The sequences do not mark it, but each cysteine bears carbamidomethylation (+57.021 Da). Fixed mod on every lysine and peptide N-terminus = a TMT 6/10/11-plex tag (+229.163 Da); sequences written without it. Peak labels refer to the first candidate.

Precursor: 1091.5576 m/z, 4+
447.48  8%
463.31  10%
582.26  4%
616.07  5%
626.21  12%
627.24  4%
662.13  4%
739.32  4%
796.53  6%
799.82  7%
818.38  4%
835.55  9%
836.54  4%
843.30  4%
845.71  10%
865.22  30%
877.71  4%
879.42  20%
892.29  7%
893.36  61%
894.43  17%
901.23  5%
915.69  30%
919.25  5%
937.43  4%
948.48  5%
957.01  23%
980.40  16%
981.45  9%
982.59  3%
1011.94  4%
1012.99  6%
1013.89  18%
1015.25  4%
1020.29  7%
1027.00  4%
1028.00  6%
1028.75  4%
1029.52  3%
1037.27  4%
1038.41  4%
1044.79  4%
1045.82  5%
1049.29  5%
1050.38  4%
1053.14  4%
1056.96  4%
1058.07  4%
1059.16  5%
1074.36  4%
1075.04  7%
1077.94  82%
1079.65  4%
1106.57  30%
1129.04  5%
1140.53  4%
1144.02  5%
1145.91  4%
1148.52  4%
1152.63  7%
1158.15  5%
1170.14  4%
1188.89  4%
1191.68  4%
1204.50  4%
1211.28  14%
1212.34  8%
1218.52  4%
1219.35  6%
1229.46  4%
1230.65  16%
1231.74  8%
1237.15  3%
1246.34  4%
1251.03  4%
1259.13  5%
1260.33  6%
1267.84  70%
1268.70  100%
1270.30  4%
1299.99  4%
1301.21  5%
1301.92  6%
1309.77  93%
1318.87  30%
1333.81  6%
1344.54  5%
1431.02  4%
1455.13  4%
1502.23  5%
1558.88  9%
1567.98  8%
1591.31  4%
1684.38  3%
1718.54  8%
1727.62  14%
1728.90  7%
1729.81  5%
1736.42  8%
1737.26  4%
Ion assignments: y2 +SK (463.31), y3 +Y (626.21), y4 +L (739.32), y6 +PG (893.36), y6(2+) (447.48), y7 +S (980.40), y9 +YS (1230.65), y15 (1728.90), y15(2+) (865.22), y16(2+) +T (915.69), y21(2+) (1170.14), b10(2+) (835.55), b14(2+) (1077.94), b17(2+) +GPL (1211.28), b18(2+) +I (1267.84), b15-H3PO4(2+) (1056.96), b18-H3PO4(2+) (1218.52), y3 M+1 (627.24), y6 M+1 (894.43), y7 M+1 (981.45), y9 M+1 (1231.74), y15 M+1 (1729.81)
Peptide: KLDDQS[Phospho]EDEALELEGPLITPGSGSIYSSPGLYSK
Est. probability: 98%
Molecular formula: C181[13C]12H308N40[15N]3O68P; Calculated monoisotopic mass: 4362.2016 Da; Error: -0.1 ppm; Protein match: Fermitin family homolog 2 (FERMT2, Q96AC1); Position in protein: 154-187; Measured neutral mass: 4362.201 Da; Residues whose order the peaks leave open: K1-A10, L11-L13, G15-L17, P20-I25, Y26-S27, P29-G30, S33-K34

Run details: The material is from Homo sapiens. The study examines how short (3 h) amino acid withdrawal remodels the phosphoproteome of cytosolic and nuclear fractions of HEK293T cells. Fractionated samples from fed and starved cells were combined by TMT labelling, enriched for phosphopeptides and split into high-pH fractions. Sample conditions: strain: HEK293T; material: cells; extract: phosphopeptide enrichment (Fe-NTA); fraction: 6. Protease used: trypsin. Note that the data were acquired on Orbitrap Fusion Lumos with CID fragmentation. Low-resolution MS/MS; allow 0.5 m/z on fragment masses.